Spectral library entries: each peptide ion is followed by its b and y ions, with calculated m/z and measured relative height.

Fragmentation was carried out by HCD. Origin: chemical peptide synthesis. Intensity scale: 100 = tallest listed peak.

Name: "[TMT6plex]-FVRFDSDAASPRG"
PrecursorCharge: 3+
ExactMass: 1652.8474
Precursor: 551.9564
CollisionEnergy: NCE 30
mz_array: [316.708,329.193,377.239,390.242,416.225,447.755,476.307,487.262,491.271,548.785,558.299,584.303,619.822,639.315,663.338,673.326,760.358,875.385,1022.454]
intensity_array: [11,6,4,2,9,100,6,14,3,97,60,5,16,3,30,8,40,3,4]
assignment: ["b3++","y3","b1","b4++","y4","b5++","b2","y5","b6++","b7++","y6","b8++","b9++","y12++","b10++","y7","y8","y9","y10"]

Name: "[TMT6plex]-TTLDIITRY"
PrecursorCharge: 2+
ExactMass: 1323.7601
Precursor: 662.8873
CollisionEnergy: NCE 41
mz_array: [182.081,331.218,338.182,432.266,439.230,545.350,552.314,572.350,660.377,665.398,773.461,780.425,886.545,893.509,987.592,994.557]
intensity_array: [1,10,4,10,4,7,3,4,100,35,28,5,6,3,3,4]
assignment: ["y1","b1","y2","b2","y3","b3","y4","b8++","b4","y5","b5","y6","b6","y7","b7","y8"]

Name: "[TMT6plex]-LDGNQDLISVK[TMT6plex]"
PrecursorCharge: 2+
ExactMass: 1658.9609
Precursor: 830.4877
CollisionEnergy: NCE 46
mz_array: [343.254,376.276,458.281,475.344,515.303,562.376,629.346,675.460,757.404,788.544,872.431,903.571,985.515,1098.599]
intensity_array: [38,51,74,16,17,26,25,8,13,6,100,2,18,4]
assignment: ["b1","y1","b2","y2","b3","y3","b4","y4","b5","y5","b6","y6","b7","b8"]

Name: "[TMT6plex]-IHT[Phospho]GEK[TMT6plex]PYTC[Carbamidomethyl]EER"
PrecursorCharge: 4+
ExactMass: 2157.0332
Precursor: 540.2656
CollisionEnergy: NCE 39
mz_array: [175.119,240.660,304.162,331.167,343.254,359.678,402.221,424.199,433.204,477.703,480.313,593.235,602.828,656.332,694.282,720.853,749.364,857.346,954.399]
intensity_array: [74,34,51,8,100,5,15,10,14,24,59,38,10,50,68,9,34,40,68]
assignment: ["y1","b2++","y2","b3++","b1","b4++","b6+++","b5++","y3","y7++","b2","y4","b6++","y8++","y5","y9++","y10++","y6","y7"]

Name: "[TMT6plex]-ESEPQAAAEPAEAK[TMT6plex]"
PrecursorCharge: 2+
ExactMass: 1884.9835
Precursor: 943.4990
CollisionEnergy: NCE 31
mz_array: [359.213,376.276,446.245,447.313,575.287,647.393,656.359,672.340,744.445,800.399,871.436,873.488,942.473,1013.510,1015.562,1086.599,1142.553,1214.658,1239.605,1310.643,1311.711,1439.685,1510.722,1527.785]
intensity_array: [22,20,13,32,100,4,8,5,94,18,27,20,27,21,24,15,52,2,1,4,57,10,6,10]
assignment: ["b1","y1","b2","y2","b3","y4","y11++","b4","y5","b5","b6","y6","b7","b8","y8","y9","b9","y10","b10","b11","y11","b12","b13","y13"]

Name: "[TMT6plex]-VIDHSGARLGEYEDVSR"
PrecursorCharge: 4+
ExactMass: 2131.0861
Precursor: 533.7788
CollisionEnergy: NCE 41
mz_array: [175.119,262.151,329.239,347.708,361.219,391.224,419.735,442.323,455.253,455.588,476.246,525.922,533.304,557.350,605.289,618.357,647.823,676.334,682.878,694.409,719.850,764.409,768.352,788.379,845.893,886.444,897.395,954.416,1067.500]
intensity_array: [25,10,30,11,39,4,2,17,3,2,19,1,2,100,13,1,2,18,12,2,40,2,11,5,1,3,3,13,8]
assignment: ["y1","y2","b1","b4++","y3","b5++","b6++","b2","b7++","b11+++","y4","y14+++","b8++","b3","y5","b10++","y11++","y12++","b11++","b4","y13++","b12++","y6","y14++","y15++","b14++","y7","y8","y9"]

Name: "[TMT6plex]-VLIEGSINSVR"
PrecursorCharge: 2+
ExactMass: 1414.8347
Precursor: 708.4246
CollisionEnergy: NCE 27
mz_array: [175.119,274.187,329.239,361.219,442.323,475.262,555.407,675.378,684.449,732.400,828.503,861.442,941.587,974.527,1087.611,1142.662,1241.730]
intensity_array: [46,6,100,14,55,6,38,6,53,46,17,29,13,32,52,8,8]
assignment: ["y1","y2","b1","y3","b2","y4","b3","y6","b4","y7","b6","y8","b7","y9","y10","b9","b10"]

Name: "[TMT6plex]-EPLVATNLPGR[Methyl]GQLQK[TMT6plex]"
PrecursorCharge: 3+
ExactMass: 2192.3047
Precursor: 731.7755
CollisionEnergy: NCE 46
mz_array: [359.213,376.276,456.266,504.334,563.848,569.350,617.418,620.390,668.418,677.412,727.936,739.455,745.477,763.454,802.498,812.988,840.503,909.525,918.057,954.546,1067.630,1126.689,1353.816,1454.864,1525.901,1624.970]
intensity_array: [100,31,25,18,5,45,11,2,26,1,2,12,3,2,14,1,5,2,2,9,1,5,1,2,2,1]
assignment: ["b1","y1","b2","y2","y8++","b3","y3","y9++","b4","y10++","y11++","b5","y4","y12++","y5","y13++","b6","b15++","y15++","b7","b8","y8","y10","y11","y12","y13"]